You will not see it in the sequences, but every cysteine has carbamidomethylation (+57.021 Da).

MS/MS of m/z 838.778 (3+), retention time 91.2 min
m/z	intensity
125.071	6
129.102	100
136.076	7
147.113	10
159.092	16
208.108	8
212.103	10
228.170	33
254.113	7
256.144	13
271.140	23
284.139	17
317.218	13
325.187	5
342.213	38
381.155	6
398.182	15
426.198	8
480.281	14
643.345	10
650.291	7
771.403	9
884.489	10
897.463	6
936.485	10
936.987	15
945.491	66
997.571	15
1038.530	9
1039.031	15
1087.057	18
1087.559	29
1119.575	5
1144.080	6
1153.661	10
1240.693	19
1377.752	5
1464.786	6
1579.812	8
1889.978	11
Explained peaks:
* 147.113 = y1 +K
* 317.218 = y3 +GL
* 480.281 = y4 +Y
* 643.345 = y5 +Y
* 771.403 = y6 +Q
* 884.489 = y7 +L
* 997.571 = y8 +L
* 1153.661 = y10 +GV
* 1240.693 = y11 +S
* 1377.752 = y12 +H
* 1464.786 = y13 +S
* 1579.812 = y14 +D
* 1889.978 = y17 +PNV
* 945.491 = y17++
* 1038.530 = y18++ +W
* 1087.057 = y19++ +P
* 1144.080 = y20++ +N
* 228.170 = b2 +VK
* 342.213 = b3 +N
* 936.485 = b17++
* 129.102 = y1-H2O
* 325.187 = b3-NH3
* 212.103 = int NP
* 256.144 = int PW-CO
* 284.139 = int PW
* 398.182 = int NPW
* 426.198 = int PNVD
* 650.291 = int PNVDSH
* 136.076 = immonium Y
* 159.092 = immonium W
* 936.987 = b17++ M+1
* 1039.031 = y18++ M+1
* 1087.559 = y19++ M+1
Top candidate: VKNPWPNVDSHSGVLLQYYGLK
P(correct): 99%
Modified residues: none; Bonds covered: 16 of 21; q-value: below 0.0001; Observed mass: 2513.312 Da

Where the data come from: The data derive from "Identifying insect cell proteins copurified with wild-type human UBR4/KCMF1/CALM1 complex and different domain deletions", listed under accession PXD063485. This one is from Trichoplusia ni. Sample details: strain: High Five cells; material: purified recombinant human UBR4/KCMF1/CALM1 complex with copurified insect proteins; extract: HisTrap affinity and size-exclusion purification. The digesting enzyme was trypsin. The measurements used Orbitrap Exploris 480 as the mass spectrometer and HCD for fragmentation.